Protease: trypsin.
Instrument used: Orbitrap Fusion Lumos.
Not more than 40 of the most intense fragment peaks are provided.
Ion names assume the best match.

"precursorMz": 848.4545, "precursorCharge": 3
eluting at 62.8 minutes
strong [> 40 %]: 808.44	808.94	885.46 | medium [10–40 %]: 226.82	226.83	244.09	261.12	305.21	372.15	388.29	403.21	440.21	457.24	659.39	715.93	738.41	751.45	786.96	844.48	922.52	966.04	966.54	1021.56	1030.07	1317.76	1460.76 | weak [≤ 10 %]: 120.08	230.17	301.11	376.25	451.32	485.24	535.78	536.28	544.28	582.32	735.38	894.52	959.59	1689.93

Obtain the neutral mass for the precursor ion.
Take the m/z, subtract 1.00728, multiply what remains by 3, and you get 2542.342 Da.

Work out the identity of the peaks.
m/z 403.21: y3
m/z 885.46: y8
m/z 1317.76: y9
m/z 659.39: y9^2+
m/z 715.93: y10^2+
m/z 751.45: y11^2+
m/z 786.96: y12^2+
m/z 844.48: y13^2+
m/z 922.52: y15^2+
m/z 966.04: y16^2+
m/z 1030.07: y17^2+
m/z 244.09: b3
m/z 372.15: b4
m/z 485.24: b5
m/z 1021.56: y17-17^2+
m/z 457.24: a5
m/z 301.11: internal-GDQ
m/z 305.21: intact tag
m/z 966.54: y16^2+ M+1

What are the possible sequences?
AGDQIQSGVDAAIK(+304.21)PGNTLPMR, 0.99

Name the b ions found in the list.
b3, b4 and b5.

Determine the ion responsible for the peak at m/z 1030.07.
m/z 1030.07 represents y17^2+, namely the last 17 residues (QSGVDAAIKPGNTLPMR), charge 2+.

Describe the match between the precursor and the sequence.
The deviation from the calculated m/z of 848.4572 is -3.2 ppm.

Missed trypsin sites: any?
Missed cleavages: none.